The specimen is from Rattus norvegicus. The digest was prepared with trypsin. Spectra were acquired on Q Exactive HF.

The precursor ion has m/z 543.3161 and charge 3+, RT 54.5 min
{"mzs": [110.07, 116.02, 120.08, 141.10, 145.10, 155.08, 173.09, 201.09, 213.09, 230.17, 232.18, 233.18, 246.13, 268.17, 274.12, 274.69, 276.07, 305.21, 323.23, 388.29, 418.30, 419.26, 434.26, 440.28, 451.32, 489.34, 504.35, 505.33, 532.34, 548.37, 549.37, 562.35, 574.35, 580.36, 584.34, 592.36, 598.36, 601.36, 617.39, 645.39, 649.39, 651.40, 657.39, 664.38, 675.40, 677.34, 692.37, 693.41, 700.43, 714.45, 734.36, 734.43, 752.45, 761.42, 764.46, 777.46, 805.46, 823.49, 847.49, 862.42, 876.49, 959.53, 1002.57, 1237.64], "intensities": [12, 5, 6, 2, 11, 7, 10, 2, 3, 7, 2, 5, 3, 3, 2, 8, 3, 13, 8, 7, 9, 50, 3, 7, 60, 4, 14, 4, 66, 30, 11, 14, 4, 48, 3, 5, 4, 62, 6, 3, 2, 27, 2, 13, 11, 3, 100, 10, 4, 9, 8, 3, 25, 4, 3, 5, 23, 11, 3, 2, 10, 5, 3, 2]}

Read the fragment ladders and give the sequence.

The precursor is at m/z 543.3161, its charge is 3+, and its neutral mass is 1626.926 Da.

y ladder, read from the C-terminal end, beginning with water plus a proton (19.018):
y1 451.32: +432.30 = K(+304.21)
y2 580.36: +129.04 = E
y3 651.40: +71.04 = A
y4 752.45: +101.05 = T
y5 823.49: +71.04 = A
The gap from the last y ion to the whole peptide (MH+) is 804.44, which corresponds to an unassigned stretch

In the b series, reading runs from the N-terminus and begins at a proton (1.007):
b1 419.26: +418.25 = N with the terminal +304.21
b2 532.34: +113.08 = L/I
b3 692.37: +160.03 = C(+57.02)
b4 805.46: +113.09 = L/I
b5 876.49: +71.03 = A

The matching sequence is (+304.21)-NIC(+57.02)IATAEK(+304.21), which has a calculated mass of 1626.926 Da. The mass differences alone cannot distinguish L from I.

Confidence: firm, 99%
Peak identities: AT-CO internal = 145.10 | AT-H2O internal = 155.08 | AT internal = 173.09 | AE internal = 201.09 | IC(+57.02)-CO internal = 246.13 | IC(+57.02) internal = 274.12 | intact tag = 305.21 | b1 = 419.26 | y1 = 451.32 | a2 = 504.35 | b2 = 532.34 | y2-H2O = 562.35 | y2 = 580.36 | y3 = 651.40 | a3 = 664.38 | b3 = 692.37 | y4-H2O = 734.43 | y4 = 752.45 | a4 = 777.46 | b4 = 805.46 | y5 = 823.49 | b5 = 876.49 | b6-H2O = 959.53